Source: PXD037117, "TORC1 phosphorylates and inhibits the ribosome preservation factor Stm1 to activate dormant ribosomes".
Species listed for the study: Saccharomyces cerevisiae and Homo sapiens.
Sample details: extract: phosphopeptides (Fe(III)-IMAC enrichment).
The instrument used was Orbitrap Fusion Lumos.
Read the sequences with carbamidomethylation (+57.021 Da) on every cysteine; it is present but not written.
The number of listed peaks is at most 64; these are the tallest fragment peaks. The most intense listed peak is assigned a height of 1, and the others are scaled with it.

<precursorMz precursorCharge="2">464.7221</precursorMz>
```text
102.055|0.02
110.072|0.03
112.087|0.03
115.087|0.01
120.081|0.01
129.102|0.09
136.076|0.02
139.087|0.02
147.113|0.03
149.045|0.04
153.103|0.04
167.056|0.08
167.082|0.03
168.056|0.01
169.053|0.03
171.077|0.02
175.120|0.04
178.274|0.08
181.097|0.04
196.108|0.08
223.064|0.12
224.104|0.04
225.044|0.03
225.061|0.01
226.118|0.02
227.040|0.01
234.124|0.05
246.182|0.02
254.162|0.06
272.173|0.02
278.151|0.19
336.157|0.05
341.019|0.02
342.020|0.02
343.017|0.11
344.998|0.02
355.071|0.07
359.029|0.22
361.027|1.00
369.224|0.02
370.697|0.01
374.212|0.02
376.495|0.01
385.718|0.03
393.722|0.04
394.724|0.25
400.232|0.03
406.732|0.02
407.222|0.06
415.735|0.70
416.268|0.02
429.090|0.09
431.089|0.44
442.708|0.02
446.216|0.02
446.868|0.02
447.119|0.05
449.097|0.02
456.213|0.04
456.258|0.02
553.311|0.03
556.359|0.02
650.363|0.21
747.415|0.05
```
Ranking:
1) T(+79.97)PMKLMK, secure, 99%
Modified residues: phosphorylation on T1
Monoisotopic mass: 927.4323 Da
Measured neutral mass: 927.430 Da
Order taken from the database: M3-L5
Fragment assignments:
```text
102.055|0.02 = ?
110.072|0.03 = ?
112.087|0.03 = ?
115.087|0.01 = ?
120.081|0.01 = ?
129.102|0.09 = y1-H2O
136.076|0.02 = ?
139.087|0.02 = ?
147.113|0.03 = y1
149.045|0.04 = ?
153.103|0.04 = ?
167.056|0.08 = ?
167.082|0.03 = ?
168.056|0.01 = ?
169.053|0.03 = ?
171.077|0.02 = ?
175.120|0.04 = ?
178.274|0.08 = ?
181.097|0.04 = b2-H3PO4
196.108|0.08 = ?
223.064|0.12 = ?
224.104|0.04 = ?
225.044|0.03 = ?
225.061|0.01 = ?
226.118|0.02 = ?
227.040|0.01 = ?
234.124|0.05 = ?
246.182|0.02 = ?
254.162|0.06 = ?
272.173|0.02 = ?
278.151|0.19 = y2
336.157|0.05 = ?
341.019|0.02 = ?
342.020|0.02 = ?
343.017|0.11 = ?
344.998|0.02 = ?
355.071|0.07 = ?
359.029|0.22 = ?
361.027|1.00 = ?
369.224|0.02 = ?
370.697|0.01 = ?
374.212|0.02 = y6(2+)
376.495|0.01 = ?
385.718|0.03 = ?
393.722|0.04 = ?
394.724|0.25 = ?
400.232|0.03 = ?
406.732|0.02 = ?
407.222|0.06 = ?
415.735|0.70 = precursor-H3PO4(2+)
416.268|0.02 = ?
429.090|0.09 = ?
431.089|0.44 = ?
442.708|0.02 = ?
446.216|0.02 = ?
446.868|0.02 = ?
447.119|0.05 = ?
449.097|0.02 = ?
456.213|0.04 = ?
456.258|0.02 = ?
553.311|0.03 = b5-H3PO4
556.359|0.02 = ?
650.363|0.21 = y5
747.415|0.05 = y6
```